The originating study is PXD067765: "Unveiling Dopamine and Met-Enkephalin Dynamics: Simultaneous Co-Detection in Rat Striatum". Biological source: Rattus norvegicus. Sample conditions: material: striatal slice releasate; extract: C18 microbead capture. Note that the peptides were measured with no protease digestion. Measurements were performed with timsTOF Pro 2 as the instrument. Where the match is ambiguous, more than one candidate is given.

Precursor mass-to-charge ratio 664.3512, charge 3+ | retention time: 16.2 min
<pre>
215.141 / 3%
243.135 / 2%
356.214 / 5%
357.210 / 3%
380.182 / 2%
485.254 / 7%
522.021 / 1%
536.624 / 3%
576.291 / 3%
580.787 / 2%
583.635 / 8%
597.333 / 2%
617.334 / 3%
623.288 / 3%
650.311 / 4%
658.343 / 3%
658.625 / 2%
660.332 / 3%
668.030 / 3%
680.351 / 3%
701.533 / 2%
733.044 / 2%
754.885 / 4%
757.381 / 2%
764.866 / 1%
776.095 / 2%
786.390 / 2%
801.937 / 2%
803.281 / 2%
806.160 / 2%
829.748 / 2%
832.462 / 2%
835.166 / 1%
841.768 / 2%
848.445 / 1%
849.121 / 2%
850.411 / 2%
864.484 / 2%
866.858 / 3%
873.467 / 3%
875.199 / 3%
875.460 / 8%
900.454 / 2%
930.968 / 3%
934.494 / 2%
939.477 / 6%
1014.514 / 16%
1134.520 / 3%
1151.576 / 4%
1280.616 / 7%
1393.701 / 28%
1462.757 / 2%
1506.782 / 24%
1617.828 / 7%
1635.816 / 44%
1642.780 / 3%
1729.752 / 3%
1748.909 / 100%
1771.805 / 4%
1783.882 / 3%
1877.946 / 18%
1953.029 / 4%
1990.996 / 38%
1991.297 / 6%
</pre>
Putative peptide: LELEILEHPQEERKVE
Probability: 99%
Modifications: none
Formula: C87H143N23O30
Calculated monoisotopic mass: 1990.0371 Da
Share of listed intensity explained: 66%
Bond coverage: 8 of 15
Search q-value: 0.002
Neutral mass: 1990.032 Da
Fragment assignments:
mz,ion
1014.514,y8
1151.576,y9 +H
576.291,y9^2
1280.616,y10 +E
1393.701,y11 +L
1506.782,y12 +I
1635.816,y13 +E
1748.909,y14 +L
583.635,y14^3
1877.946,y15 +E
939.477,y15^2
243.135,b2 +LE
356.214,b3 +L
485.254,b4 +E
357.210,y3-18
1617.828,y13-18
930.968,y15-17^2
215.141,a2
658.343,prec-18^3